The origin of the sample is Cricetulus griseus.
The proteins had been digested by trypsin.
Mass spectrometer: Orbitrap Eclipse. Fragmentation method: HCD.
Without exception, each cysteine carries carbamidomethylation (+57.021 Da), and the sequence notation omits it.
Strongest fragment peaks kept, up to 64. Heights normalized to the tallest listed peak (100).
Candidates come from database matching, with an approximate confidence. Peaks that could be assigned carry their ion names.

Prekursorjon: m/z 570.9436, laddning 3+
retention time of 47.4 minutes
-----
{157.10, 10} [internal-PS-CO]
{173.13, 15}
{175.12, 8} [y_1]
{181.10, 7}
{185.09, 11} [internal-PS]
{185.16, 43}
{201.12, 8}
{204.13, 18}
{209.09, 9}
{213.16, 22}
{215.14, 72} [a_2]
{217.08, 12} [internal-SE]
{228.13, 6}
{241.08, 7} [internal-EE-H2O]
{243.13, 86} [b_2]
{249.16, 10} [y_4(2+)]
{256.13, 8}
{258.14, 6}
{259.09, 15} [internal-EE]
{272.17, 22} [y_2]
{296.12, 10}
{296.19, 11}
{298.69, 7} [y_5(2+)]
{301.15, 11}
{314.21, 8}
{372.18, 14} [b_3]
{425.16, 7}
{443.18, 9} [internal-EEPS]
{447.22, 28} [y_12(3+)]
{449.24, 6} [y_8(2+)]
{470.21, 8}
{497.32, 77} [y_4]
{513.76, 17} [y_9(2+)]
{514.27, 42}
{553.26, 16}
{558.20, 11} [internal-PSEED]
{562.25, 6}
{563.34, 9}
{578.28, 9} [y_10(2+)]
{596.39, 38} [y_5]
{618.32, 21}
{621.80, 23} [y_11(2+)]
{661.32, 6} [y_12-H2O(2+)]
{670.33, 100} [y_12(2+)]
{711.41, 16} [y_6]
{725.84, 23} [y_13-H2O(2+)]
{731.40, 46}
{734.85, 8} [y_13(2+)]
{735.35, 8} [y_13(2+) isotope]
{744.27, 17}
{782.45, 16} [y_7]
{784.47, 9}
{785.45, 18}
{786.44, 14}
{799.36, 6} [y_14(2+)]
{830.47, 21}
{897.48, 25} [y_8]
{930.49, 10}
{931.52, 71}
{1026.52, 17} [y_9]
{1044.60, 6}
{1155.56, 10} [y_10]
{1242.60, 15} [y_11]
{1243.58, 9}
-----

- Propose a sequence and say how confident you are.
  {"IEEPSEEDADVPKPR": "99%"}